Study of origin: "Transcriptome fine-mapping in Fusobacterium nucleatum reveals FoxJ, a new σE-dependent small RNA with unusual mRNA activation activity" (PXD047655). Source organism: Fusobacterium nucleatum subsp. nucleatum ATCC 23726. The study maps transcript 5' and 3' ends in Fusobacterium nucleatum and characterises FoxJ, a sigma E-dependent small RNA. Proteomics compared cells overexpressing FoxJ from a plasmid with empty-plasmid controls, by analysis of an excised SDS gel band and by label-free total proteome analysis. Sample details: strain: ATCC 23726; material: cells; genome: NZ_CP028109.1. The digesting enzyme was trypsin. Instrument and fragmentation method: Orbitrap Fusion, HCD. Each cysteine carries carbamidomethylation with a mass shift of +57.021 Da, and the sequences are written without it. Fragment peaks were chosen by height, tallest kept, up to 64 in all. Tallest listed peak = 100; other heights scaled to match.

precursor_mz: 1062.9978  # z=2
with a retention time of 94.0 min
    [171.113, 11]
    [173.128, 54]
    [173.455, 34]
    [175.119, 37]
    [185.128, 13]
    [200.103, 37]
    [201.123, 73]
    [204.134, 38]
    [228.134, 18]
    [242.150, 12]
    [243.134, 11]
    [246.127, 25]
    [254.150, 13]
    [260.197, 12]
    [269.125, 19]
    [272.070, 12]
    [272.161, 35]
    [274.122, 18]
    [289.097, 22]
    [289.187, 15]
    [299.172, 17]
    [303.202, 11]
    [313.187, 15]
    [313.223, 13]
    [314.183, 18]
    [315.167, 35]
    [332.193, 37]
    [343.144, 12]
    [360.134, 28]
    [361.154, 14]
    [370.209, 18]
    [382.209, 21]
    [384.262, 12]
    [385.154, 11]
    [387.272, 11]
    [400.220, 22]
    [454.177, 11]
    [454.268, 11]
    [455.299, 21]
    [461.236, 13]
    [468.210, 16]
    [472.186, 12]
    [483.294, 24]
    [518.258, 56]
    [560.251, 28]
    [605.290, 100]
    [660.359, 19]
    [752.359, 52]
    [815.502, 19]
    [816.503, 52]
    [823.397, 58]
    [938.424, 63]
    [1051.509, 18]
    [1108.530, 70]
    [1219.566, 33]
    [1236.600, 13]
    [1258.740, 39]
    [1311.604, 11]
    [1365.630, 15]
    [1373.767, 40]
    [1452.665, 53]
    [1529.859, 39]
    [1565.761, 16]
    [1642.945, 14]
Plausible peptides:
* SLAQCISEQGIDAFSGEQGK (prob. 99%)
Mods: only the fixed ones
Formula: C88H141N25O34S
Precursor mass error: +0.8 ppm
Share of listed intensity explained: 67%
Protein's organism: Fusobacterium nucleatum
Observed mass: 2123.981 Da
Order not shown by the fragments: S1-L2, G19-K20
Fragment ions: y2 +GK = 204.134; y3 +Q = 332.193; y4 +E = 461.236; y5 +G = 518.258; y6 +S = 605.290; y7 +F = 752.359; y8 +A = 823.397; y9 +D = 938.424; y10 +I = 1051.509; y11 +G = 1108.530; y12 +Q = 1236.600; y13 +E = 1365.630; y14 +S = 1452.665; y15 +I = 1565.761; b2 +SL = 201.123; b3 +A = 272.161; b4 +Q = 400.220; b5 +C = 560.251; y3-H2O = 314.183; y3-NH3 = 315.167; y12-NH3 = 1219.566; b3-H2O = 254.150; b4-H2O = 382.209; a2 = 173.128; int. GI = 171.113; int. LA = 185.128; int. AQ = 200.103; int. CI-CO = 246.127; int. CI = 274.122; int. QC = 289.097; int. QGI = 299.172; int. LAQ = 313.187; int. CIS-H2O = 343.144; int. AQC = 360.134; int. CIS = 361.154